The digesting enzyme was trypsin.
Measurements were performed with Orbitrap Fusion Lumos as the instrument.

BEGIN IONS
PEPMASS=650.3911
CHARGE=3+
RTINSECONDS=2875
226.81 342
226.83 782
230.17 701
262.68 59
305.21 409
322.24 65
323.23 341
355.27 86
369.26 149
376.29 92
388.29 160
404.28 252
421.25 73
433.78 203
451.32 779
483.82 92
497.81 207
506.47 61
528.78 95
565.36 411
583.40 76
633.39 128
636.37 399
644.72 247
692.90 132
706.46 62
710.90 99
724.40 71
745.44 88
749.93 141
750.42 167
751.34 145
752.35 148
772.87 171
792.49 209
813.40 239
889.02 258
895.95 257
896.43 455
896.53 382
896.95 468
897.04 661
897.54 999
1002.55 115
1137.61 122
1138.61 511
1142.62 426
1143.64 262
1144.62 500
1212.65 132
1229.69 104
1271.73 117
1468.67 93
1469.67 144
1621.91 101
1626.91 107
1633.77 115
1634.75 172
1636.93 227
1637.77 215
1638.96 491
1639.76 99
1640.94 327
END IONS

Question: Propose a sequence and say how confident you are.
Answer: [TMTpro]-K[TMTpro]EQYNLNK[TMTpro] (99%)

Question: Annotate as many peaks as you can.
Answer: 305.21 (cleaved tag), 369.26 (b1^2), 433.78 (b2^2), 451.32 (y1), 497.81 (b3^2), 565.36 (y2), 636.37 (b5^2), 644.72 (precursor-17^3), 692.90 (b6^2), 749.93 (b7^2), 792.49 (y4), 1212.65 (y7), 1271.73 (b5)

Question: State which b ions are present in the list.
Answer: b1, b2, b3, b5, b6 and b7.

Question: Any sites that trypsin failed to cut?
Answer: 1 left uncut: after K1.

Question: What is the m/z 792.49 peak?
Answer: Ion: y4. m/z: 792.49. Corresponds to the last 4 residues (NLNK), charge 1+.